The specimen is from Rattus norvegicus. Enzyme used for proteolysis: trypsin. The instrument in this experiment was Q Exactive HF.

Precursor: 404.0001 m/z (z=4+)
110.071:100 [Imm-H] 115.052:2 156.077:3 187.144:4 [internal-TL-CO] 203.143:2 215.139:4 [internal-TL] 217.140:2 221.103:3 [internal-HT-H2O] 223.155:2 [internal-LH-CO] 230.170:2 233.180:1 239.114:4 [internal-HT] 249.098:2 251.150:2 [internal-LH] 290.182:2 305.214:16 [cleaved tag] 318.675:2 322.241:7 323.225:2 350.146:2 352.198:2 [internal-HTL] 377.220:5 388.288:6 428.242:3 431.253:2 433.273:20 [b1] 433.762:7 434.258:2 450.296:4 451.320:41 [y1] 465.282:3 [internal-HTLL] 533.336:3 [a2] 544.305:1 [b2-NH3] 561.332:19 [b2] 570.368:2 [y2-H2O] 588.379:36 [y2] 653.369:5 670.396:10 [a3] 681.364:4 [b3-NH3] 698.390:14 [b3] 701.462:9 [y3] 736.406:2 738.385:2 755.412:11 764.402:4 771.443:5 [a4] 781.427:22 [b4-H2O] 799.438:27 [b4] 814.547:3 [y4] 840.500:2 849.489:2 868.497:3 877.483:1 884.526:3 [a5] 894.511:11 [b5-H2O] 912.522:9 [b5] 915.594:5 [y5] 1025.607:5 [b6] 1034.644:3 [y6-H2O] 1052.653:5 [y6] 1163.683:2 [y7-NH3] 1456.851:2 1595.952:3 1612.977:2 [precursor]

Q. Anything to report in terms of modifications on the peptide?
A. Yes, specifically a TMTpro tag on the N-terminus and a TMTpro tag on K8.

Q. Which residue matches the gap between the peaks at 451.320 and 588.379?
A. The gap equals 137.059 and corresponds to histidine (H), which has a residue mass of 137.059.

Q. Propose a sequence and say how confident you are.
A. (tmtpro)-QQHTLLHK(tmtpro)
Estimated probability: 99%
Runners-up: none

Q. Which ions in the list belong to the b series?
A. b1, b2, b3, b4, b5 and b6.

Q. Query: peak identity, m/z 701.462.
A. You are looking at y3 at m/z 701.462, which corresponds to the last 3 residues (LHK), charge 1+.

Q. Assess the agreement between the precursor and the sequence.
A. A theoretical m/z of 403.9999 puts the error at +0.4 ppm.

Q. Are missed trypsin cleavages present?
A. The peptide contains none.